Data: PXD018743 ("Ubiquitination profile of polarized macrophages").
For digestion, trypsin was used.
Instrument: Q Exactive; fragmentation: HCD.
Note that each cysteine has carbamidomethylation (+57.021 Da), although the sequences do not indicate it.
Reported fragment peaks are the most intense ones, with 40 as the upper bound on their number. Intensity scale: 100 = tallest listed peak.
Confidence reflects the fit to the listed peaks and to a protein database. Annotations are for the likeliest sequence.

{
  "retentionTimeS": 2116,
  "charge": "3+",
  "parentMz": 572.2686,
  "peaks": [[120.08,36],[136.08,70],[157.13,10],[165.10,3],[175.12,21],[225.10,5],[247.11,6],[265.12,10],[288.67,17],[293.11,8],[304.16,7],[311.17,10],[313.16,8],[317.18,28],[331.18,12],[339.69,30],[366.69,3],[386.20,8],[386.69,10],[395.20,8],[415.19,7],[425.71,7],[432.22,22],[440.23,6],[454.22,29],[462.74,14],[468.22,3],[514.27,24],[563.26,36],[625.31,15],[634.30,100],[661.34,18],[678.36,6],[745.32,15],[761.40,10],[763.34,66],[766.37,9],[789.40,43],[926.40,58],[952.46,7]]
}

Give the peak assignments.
{"y1 +R": 175.12, "y2 +E": 304.16, "y3 +Q": 432.22, "y4 +M": 563.26, "y5 +A": 634.30, "y6 +E": 763.34, "y7 +Y": 926.40, "b3 +RK[GG]D": 514.27, "b4 +F": 661.34, "b4(2+)": 331.18, "b5 +Q": 789.40, "b5(2+)": 395.20, "b6 +Y": 952.46, "y3-NH3": 415.19, "y6-H2O": 745.32, "b5-H2O(2+)": 386.20, "b5-NH3(2+)": 386.69, "b6-NH3(2+)": 468.22, "a5": 761.40, "int. YE-CO": 265.12, "int. YE": 293.11, "imm F": 120.08, "imm Y": 136.08}

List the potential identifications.
#1 RK[GG]DFQYEAMQER: firm